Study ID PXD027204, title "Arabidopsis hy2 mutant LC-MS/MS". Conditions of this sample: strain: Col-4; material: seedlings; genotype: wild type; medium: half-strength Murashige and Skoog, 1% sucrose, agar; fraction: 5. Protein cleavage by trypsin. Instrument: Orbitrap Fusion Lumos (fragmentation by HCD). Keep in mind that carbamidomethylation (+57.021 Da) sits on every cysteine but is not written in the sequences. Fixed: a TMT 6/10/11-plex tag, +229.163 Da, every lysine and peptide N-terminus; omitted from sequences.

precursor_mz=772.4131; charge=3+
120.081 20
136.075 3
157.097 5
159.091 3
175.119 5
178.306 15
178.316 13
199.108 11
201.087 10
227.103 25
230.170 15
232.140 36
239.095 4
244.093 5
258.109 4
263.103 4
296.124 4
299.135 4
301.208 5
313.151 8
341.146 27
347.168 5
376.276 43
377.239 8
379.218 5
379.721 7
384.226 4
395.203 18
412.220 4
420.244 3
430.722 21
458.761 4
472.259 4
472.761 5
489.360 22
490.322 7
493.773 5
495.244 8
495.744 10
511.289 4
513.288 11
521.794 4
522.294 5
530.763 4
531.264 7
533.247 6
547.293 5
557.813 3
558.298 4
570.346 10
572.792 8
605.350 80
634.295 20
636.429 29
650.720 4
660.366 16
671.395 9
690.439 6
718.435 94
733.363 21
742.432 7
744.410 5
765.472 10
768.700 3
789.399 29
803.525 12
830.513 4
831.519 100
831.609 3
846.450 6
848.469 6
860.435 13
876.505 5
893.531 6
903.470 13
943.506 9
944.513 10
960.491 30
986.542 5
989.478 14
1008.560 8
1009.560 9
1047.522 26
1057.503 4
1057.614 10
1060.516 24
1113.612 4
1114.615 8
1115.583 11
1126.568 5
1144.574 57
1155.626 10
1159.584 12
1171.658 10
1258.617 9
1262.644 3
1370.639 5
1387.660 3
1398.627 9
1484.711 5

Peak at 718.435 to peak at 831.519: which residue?
The gap amounts to 113.084; the matching residue is leucine or isoleucine (L/I) at residue mass 113.084.

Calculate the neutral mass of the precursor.
From (m/z − 1.00728) × 3 we get 2314.217 Da.

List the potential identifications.
FLDLLPENPSGGLVTWDGR
Estimated confidence: confident, 99%

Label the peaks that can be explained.
  120.081 immonium F
  159.091 immonium W
  175.119 y1
  199.108 int PE-CO
  227.103 int PE
  230.170 whole tag
  232.140 y2
  244.093 int EN
  299.135 int NPS
  341.146 int PEN
  347.168 y3
  377.239 b1
  412.220 int PSGGL
  490.322 b2
  511.289 int PSGGLV
  533.247 y4
  572.792 y11²⁺
  605.350 b3
  634.295 y5
  690.439 a4
  718.435 b4
  733.363 y6
  803.525 a5
  831.519 b5
  846.450 y7
  903.470 y8
  960.491 y9
  1047.522 y10
  1057.614 b7
  1126.568 y11-H2O
  1144.574 y11
  1171.658 b8
  1258.617 y12
  1370.639 y13-NH3
  1387.660 y13
  1484.711 y14
Another precursor seems to contribute: APDFEAEAVFDQEFIK (3+), giving y1 376.276, y2 489.360, b3 513.288, y3 636.429, y4 765.472, b5 789.399, b6 860.435, y5 893.531, b7 989.478, y6 1008.560, b8 1060.516, y7 1155.626, b9 1159.584